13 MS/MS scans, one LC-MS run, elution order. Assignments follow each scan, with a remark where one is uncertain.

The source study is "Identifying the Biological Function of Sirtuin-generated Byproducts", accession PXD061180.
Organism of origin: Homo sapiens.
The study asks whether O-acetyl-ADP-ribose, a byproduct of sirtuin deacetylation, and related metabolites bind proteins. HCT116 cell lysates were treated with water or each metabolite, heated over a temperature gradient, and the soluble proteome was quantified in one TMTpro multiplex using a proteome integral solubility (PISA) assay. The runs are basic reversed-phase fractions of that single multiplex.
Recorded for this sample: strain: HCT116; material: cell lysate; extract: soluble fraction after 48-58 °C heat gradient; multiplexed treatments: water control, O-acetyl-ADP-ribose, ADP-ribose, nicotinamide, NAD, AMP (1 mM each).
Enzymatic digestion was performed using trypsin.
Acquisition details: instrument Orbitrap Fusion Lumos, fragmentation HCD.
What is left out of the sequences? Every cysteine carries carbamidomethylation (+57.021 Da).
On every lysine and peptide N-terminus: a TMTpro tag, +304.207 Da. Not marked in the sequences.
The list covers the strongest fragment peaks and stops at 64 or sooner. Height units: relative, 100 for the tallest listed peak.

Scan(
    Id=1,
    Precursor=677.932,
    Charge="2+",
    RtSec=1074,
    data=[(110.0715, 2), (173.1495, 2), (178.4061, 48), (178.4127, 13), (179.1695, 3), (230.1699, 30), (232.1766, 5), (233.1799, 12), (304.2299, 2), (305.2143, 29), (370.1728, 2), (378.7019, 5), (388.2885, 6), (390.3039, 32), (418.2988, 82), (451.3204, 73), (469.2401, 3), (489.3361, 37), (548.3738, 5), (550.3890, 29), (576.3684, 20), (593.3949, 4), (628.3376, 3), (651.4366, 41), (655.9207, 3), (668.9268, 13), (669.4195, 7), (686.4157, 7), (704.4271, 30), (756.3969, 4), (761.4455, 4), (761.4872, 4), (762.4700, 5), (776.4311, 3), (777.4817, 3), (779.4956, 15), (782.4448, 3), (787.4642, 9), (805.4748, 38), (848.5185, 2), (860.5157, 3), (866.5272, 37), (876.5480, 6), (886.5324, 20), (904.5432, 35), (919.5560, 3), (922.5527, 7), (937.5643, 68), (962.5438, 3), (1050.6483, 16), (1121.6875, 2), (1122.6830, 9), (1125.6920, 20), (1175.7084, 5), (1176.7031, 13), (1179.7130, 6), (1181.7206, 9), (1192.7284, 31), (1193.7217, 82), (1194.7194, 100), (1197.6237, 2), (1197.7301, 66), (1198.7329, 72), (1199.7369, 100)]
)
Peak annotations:
305.2143 → intact tag
390.3039 → a1
418.2988 → b1
451.3204 → y1
489.3361 → b2
548.3738 → a3
576.3684 → b3
651.4366 → y3
668.9268 → prec-H2O^2
669.4195 → prec-NH3^2
686.4157 → b4-H2O
704.4271 → b4
761.4872 → y4-H2O
762.4700 → y4-NH3
779.4956 → y4
848.5185 → y5-H2O
866.5272 → y5
876.5480 → a6
886.5324 → b6-H2O
904.5432 → b6
919.5560 → y6-H2O
937.5643 → y6
Candidates:
1) IASQLSK | 70%
Observed mass: 1353.849 Da

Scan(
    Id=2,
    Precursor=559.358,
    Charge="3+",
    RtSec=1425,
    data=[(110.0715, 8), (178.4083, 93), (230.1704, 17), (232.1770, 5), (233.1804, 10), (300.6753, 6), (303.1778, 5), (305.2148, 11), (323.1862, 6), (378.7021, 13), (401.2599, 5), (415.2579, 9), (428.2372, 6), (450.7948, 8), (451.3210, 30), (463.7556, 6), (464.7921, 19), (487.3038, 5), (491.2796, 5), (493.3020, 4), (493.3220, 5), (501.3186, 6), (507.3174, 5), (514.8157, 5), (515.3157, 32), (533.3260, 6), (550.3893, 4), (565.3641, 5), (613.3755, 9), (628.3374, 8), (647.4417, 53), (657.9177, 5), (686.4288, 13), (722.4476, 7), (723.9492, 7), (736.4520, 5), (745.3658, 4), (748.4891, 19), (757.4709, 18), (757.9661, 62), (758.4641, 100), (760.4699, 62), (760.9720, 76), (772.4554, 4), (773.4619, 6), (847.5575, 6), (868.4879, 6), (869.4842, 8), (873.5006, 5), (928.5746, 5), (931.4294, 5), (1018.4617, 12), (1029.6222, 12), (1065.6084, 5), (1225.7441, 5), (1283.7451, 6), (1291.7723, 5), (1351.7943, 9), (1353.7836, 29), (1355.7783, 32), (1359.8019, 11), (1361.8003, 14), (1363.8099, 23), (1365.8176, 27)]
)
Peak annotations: -
Candidates: unknown
Observed mass: 1675.052 Da

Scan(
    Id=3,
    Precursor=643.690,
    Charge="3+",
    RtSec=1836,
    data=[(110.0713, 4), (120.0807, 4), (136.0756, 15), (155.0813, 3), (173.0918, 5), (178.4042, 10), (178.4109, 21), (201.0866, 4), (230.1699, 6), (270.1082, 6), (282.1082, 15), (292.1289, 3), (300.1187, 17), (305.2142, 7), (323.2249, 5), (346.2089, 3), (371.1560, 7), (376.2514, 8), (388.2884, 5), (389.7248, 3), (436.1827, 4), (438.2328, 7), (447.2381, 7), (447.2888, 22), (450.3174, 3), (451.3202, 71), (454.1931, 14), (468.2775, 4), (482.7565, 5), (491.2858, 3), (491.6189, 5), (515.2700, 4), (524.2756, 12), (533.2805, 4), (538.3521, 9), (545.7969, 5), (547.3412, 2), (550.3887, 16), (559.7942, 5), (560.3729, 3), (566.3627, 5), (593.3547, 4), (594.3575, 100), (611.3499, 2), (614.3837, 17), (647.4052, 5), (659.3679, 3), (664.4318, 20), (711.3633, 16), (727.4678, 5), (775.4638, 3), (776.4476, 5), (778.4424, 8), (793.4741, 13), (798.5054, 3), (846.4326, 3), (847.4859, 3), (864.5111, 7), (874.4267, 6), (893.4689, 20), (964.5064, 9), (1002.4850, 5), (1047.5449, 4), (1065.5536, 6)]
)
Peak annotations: -
Candidates: unknown
Observed mass: 1928.048 Da

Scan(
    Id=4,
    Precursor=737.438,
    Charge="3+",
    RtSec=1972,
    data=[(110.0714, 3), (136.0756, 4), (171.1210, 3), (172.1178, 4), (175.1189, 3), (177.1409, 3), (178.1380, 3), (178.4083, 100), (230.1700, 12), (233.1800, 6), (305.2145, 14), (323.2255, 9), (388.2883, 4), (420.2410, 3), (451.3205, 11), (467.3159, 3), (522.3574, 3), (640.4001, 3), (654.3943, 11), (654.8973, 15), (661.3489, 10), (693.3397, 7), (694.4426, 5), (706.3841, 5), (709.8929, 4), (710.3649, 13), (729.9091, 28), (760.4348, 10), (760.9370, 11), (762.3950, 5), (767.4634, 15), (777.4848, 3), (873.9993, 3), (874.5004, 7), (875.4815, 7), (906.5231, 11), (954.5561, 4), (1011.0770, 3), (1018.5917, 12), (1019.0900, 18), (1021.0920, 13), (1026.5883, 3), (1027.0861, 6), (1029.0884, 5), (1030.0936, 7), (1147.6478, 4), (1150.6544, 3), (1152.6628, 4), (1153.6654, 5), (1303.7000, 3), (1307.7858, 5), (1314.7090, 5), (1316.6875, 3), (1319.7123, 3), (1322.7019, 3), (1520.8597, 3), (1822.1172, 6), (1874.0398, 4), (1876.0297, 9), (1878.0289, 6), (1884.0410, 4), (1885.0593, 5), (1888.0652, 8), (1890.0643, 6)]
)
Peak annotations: -
Candidates: unassigned
Observed mass: 2209.292 Da

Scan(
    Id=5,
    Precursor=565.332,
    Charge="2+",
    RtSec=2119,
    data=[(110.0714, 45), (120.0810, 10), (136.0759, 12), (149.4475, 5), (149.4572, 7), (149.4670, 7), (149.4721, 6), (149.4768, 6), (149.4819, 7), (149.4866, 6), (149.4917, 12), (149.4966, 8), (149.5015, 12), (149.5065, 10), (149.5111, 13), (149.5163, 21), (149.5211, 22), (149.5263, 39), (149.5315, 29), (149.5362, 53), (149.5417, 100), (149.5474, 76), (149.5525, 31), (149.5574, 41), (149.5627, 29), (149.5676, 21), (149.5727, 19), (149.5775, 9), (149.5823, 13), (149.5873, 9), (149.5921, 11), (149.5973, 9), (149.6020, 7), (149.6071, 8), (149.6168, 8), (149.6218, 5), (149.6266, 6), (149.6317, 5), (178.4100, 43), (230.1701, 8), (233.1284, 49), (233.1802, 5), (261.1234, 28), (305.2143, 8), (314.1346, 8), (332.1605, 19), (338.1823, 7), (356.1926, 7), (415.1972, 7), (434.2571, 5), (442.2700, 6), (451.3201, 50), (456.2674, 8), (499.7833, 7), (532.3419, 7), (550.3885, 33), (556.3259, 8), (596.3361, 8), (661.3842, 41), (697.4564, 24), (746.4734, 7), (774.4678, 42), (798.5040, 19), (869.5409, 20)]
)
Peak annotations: -
Candidates: unknown
Observed mass: 1128.649 Da

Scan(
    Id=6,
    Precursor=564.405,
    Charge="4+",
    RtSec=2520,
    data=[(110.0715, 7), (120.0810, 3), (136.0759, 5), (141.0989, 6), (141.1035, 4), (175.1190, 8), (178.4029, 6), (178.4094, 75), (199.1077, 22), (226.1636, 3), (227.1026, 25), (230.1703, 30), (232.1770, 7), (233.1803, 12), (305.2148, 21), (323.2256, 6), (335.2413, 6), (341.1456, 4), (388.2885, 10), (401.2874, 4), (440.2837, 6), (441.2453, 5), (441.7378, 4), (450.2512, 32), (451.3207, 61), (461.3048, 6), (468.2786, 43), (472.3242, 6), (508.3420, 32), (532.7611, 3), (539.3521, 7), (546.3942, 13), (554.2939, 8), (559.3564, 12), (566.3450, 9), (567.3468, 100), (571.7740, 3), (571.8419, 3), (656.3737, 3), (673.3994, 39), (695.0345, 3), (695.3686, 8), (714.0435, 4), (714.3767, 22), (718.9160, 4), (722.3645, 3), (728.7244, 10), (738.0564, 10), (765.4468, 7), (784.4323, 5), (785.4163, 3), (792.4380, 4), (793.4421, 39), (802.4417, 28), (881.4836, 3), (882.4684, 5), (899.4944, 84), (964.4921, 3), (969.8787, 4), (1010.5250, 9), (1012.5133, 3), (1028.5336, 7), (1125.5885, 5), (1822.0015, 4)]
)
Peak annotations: -
Candidates: no reliable match
Observed mass: 2253.591 Da

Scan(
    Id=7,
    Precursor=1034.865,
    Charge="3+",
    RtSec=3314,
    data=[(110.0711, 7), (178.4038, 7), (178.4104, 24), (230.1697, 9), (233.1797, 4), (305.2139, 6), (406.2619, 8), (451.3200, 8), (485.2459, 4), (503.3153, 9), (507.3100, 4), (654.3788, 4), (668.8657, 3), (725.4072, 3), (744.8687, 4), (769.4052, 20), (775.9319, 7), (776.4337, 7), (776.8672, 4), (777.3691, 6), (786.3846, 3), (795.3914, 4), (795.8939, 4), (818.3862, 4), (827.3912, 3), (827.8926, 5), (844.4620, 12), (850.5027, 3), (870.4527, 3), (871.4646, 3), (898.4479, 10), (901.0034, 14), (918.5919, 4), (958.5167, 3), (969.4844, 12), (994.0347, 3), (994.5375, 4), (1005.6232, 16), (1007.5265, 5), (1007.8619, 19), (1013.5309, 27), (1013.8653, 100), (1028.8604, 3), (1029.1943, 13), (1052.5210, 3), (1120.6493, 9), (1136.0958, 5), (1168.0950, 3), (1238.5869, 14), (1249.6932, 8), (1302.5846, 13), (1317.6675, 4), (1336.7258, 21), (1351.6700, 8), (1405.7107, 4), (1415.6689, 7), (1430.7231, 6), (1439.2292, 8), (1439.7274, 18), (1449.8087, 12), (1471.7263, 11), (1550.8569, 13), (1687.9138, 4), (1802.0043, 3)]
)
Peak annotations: -
Candidates: unassigned
Observed mass: 3101.573 Da

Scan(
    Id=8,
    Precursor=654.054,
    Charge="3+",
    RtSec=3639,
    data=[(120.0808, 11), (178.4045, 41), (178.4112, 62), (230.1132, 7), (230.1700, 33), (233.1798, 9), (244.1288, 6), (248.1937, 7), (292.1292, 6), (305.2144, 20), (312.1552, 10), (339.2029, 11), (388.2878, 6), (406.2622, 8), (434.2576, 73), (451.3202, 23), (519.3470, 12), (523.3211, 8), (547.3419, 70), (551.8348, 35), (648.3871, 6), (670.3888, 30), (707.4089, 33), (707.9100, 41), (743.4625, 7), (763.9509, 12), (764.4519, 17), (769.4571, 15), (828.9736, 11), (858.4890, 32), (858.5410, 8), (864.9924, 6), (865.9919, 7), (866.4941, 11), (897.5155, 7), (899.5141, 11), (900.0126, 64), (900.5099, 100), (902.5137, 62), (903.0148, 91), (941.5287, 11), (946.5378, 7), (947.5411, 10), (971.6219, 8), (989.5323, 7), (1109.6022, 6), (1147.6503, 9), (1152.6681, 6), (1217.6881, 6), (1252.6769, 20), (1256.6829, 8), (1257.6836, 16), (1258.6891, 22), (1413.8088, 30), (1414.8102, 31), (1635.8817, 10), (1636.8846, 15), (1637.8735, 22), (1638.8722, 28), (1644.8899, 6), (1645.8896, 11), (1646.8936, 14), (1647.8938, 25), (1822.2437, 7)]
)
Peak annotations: -
Candidates: unknown
Observed mass: 1959.140 Da

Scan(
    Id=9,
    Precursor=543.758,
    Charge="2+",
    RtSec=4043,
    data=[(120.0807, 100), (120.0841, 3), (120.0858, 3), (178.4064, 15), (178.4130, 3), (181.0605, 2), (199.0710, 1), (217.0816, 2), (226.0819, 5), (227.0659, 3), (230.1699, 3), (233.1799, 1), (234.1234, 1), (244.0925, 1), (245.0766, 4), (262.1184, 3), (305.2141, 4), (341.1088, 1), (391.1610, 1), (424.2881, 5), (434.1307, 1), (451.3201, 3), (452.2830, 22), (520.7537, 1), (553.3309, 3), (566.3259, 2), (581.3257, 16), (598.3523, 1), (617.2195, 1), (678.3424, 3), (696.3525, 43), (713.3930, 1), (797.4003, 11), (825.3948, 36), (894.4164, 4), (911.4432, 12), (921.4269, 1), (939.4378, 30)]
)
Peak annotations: -
Candidates: no confident match
Observed mass: 1085.501 Da

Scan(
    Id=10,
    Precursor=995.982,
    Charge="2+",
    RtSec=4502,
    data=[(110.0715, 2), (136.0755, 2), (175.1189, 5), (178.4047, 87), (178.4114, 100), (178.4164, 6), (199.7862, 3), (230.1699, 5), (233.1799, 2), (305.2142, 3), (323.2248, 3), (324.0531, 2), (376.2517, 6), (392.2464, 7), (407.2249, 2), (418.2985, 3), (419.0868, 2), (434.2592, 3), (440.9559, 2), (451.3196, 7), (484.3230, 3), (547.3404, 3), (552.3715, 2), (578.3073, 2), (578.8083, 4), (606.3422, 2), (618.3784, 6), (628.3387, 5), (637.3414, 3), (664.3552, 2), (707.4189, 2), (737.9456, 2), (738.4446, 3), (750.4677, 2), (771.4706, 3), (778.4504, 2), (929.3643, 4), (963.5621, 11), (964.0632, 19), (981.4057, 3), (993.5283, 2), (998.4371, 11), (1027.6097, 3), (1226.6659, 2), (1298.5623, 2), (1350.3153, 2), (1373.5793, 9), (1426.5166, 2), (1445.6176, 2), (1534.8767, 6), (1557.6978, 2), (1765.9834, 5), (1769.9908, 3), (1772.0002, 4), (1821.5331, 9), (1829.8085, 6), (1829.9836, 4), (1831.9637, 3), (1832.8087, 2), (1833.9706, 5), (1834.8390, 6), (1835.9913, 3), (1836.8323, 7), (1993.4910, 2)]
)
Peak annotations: -
Candidates: none found
Observed mass: 1989.949 Da

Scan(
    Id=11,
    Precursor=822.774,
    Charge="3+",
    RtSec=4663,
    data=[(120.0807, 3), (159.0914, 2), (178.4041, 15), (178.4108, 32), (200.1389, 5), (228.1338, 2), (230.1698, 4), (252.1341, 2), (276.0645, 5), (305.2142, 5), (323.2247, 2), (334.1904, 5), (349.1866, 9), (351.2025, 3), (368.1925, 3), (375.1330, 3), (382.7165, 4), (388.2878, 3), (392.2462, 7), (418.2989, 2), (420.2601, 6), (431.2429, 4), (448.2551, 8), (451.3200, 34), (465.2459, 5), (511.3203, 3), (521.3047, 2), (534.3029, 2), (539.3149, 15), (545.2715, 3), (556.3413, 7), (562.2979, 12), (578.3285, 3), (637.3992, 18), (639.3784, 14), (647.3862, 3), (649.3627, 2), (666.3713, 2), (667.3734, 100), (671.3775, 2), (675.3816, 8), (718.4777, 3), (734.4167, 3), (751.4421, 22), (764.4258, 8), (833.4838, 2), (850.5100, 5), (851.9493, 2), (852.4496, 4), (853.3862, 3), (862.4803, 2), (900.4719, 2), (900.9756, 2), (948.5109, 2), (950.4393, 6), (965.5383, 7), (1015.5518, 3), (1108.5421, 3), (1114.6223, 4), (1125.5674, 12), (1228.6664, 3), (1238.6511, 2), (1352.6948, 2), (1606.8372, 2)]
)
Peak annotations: -
Candidates: no peptide assigned
Observed mass: 2465.300 Da

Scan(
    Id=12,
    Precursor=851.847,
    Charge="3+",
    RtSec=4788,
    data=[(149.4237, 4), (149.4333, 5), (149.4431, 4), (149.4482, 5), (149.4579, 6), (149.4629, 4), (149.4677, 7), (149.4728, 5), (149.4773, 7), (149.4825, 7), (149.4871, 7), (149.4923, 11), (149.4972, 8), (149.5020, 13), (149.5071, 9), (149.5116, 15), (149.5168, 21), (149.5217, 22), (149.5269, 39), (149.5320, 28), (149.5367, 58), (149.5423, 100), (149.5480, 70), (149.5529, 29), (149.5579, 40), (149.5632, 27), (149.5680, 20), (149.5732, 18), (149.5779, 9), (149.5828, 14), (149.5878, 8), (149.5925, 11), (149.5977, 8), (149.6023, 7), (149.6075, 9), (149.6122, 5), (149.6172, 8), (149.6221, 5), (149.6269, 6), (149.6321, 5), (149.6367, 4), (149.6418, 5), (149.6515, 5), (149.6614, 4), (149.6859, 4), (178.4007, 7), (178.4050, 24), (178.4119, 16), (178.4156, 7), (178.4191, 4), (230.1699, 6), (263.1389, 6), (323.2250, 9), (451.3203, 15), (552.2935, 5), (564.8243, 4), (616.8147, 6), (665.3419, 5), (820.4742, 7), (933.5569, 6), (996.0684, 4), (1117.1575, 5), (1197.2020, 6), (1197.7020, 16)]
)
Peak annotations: -
Candidates: unassigned
Observed mass: 2552.519 Da

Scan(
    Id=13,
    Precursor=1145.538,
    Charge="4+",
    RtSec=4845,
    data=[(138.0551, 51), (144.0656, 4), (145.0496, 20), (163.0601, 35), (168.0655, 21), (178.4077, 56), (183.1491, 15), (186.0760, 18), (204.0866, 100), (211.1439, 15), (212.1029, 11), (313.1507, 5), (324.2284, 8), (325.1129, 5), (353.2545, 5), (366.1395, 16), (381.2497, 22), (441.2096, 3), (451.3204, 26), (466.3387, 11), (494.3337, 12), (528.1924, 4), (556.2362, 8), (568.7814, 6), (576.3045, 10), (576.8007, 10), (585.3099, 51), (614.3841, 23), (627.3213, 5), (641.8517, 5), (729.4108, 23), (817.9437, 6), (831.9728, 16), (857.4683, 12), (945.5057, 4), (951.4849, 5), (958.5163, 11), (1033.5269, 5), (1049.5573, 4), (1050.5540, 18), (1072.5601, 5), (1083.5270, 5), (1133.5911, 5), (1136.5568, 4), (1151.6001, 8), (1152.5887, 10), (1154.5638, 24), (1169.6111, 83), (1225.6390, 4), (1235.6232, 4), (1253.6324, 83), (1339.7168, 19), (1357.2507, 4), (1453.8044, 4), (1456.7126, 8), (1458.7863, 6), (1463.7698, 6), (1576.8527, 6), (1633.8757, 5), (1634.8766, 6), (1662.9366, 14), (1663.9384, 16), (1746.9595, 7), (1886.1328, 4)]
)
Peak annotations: -
Candidates: no reliable match
Observed mass: 4578.123 Da